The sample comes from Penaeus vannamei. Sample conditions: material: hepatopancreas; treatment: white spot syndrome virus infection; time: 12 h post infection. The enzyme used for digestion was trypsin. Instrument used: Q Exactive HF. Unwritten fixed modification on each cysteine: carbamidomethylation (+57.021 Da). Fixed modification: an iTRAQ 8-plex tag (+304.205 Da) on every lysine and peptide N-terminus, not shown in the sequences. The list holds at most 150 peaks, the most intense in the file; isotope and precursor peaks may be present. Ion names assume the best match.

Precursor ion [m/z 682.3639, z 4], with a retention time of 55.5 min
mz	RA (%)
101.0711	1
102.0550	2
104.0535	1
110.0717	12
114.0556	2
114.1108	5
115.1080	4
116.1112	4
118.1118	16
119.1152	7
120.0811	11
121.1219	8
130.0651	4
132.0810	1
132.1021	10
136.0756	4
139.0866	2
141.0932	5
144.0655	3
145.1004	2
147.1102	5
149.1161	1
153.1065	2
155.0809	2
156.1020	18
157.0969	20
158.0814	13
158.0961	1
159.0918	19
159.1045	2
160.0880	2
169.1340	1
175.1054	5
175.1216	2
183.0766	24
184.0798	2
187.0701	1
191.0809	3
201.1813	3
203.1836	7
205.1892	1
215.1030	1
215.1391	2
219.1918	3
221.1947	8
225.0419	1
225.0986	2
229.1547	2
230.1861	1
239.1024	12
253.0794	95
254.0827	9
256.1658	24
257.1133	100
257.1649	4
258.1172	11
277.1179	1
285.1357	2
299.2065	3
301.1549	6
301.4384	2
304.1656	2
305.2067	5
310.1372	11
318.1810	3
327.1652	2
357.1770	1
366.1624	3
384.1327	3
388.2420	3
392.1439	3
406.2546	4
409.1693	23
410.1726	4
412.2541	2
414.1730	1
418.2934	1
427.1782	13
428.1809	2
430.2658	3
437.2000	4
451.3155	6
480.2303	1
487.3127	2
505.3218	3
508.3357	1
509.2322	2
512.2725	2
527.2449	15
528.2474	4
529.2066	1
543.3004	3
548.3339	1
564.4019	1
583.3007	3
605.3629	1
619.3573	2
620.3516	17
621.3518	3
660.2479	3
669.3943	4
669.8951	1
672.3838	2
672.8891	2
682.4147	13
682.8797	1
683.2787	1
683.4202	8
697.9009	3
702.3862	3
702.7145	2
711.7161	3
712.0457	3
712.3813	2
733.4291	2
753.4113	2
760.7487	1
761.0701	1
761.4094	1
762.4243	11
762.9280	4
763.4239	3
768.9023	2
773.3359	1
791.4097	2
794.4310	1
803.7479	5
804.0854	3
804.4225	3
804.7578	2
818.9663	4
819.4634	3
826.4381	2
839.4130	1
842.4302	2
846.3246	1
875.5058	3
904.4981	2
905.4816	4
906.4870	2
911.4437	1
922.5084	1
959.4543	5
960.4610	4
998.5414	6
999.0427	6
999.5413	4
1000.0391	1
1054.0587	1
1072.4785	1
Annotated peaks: 132.1021: y1 +L; 318.1810: y2 +W; 406.2546: b1 +T; 505.3218: b2 +V; 620.3516: b3 +D; 733.4291: b4 +L; 905.4816: b6 +GD; 669.3943: b7 2+ +K; 697.9009: b8 2+ +G; 762.4243: b9 2+ +E; 818.9663: b10 2+ +I; 875.5058: b11 2+ +I; 998.5414: b13 2+ +MD; 711.7161: b14 3+ +H; 760.7487: b15 3+ +F; 803.7479: b16 3+ +E; 357.1770: y5-H2O 2+; 1072.4785: y8-H2O; 487.3127: b2-H2O; 753.4113: b9-H2O 2+; 102.0550: imm. E; 104.0535: imm. M; 110.0717: imm. H; 159.0918: imm. W; 114.1108: reporter ion; 115.1080: reporter ion; 116.1112: reporter ion; 118.1118: reporter ion; 119.1152: reporter ion; 121.1219: reporter ion; 621.3518: b3 iso1; 669.8951: b7 2+ iso1; 712.0457: b14 3+ iso1; 712.3813: b14 3+ iso2; 762.9280: b9 2+ iso1; 763.4239: b9 2+ iso2; 804.0854: b16 3+ iso1; 804.4225: b16 3+ iso2; 804.7578: b16 3+ iso3; 819.4634: b10 2+ iso1; 906.4870: b6 iso1; 999.0427: b13 2+ iso1; 999.5413: b13 2+ iso2; 1000.0391: b13 2+ iso3
Sequence: TVDLGDKGEIIMDHFEWL
Match probability: 99%
PTMs: only the fixed ones; Chemical formula: C110[13C]14H192N28[15N]2O36S; Precursor mass error: +0.7 ppm; Explained intensity: 25%; Bond coverage: 15 of 17; Source protein: Endoribonuclease-like protein (C7M84_000958, A0A423TV46); Residues: 274-291; Organism: Penaeus vannamei